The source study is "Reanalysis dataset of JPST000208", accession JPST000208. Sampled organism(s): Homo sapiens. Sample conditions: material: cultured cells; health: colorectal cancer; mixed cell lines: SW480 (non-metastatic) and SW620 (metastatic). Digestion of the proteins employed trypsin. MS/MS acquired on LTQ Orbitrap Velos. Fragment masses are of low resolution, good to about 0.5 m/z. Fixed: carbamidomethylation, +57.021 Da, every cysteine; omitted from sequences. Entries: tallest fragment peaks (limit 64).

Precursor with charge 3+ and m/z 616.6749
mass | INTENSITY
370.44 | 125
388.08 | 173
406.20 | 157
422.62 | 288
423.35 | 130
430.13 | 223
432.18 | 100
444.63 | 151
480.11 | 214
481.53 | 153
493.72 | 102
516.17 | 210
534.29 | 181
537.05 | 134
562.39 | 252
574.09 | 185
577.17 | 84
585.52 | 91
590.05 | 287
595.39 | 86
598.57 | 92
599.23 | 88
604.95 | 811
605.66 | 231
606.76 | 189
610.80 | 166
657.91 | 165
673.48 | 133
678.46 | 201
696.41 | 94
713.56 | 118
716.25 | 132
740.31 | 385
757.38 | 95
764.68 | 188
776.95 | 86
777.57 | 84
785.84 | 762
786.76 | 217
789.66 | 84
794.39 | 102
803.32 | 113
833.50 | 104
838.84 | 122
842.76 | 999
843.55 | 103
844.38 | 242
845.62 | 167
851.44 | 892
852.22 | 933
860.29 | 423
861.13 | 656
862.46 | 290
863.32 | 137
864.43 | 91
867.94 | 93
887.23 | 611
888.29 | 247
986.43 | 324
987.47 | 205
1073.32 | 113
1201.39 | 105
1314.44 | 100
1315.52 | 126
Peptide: SRFWYFVSQLKKMK 99%
Modified residues: none
Theoretical neutral mass: 1846.9916 Da
Error: +6.1 ppm
Bonds covered: 11 of 13
Species: Homo sapiens
Peak annotations:
ion	m/z
y9+++ or b5++	370.44
y3+	406.20
y7++	432.18
y8++	481.53
b7++	493.72
y4+	534.29
b4+	577.17
parent-H2O+++	610.80
b10++	657.91
b5+	740.31
y6-H2O+	757.38
b12++	785.84
y12++	803.32
b13++	851.44
y7+	862.46
y7+ isotope	863.32
b6+	887.23
b6+ isotope	888.29
b7+	986.43
b7+ isotope	987.47
b8+	1073.32
b9+	1201.39
b10+	1314.44